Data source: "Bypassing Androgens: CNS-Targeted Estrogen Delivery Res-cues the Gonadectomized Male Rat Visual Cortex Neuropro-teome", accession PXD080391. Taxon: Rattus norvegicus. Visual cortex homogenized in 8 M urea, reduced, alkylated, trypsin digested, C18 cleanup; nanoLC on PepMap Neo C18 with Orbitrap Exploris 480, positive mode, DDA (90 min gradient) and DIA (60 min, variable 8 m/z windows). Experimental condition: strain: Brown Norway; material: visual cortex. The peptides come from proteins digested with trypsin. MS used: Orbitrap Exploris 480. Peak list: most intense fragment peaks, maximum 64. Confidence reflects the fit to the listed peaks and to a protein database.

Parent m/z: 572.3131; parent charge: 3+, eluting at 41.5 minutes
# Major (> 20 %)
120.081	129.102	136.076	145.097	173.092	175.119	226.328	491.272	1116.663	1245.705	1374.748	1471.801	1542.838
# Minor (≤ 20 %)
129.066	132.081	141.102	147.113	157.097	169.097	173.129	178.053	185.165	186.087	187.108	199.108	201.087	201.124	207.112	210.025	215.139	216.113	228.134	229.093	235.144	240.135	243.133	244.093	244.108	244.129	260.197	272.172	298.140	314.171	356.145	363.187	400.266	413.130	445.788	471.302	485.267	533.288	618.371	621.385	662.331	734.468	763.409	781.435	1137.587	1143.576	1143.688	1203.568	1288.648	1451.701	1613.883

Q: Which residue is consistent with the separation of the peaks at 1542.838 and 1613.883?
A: Here the gap is 71.045, a match for alanine (A) with its residue mass of 71.037.

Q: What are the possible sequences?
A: TAAPEEPERLPLHVR [high]

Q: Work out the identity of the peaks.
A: 141.102 is int. AP-CO, 145.097 is a2, 169.097 is int. AP, 173.092 is b2, 175.119 is y1, 240.135 is int. AAP, 244.129 is b3, 298.140 is int. APE, 356.145 is int. PEE, 445.788 is y7 2+, 491.272 is y12 3+, 621.385 is y5, 734.468 is y6, 763.409 is y13-NH3 2+, 1116.663 is y9, 1245.705 is y10, 1374.748 is y11, 1471.801 is y12, 1542.838 is y13, 1613.883 is y14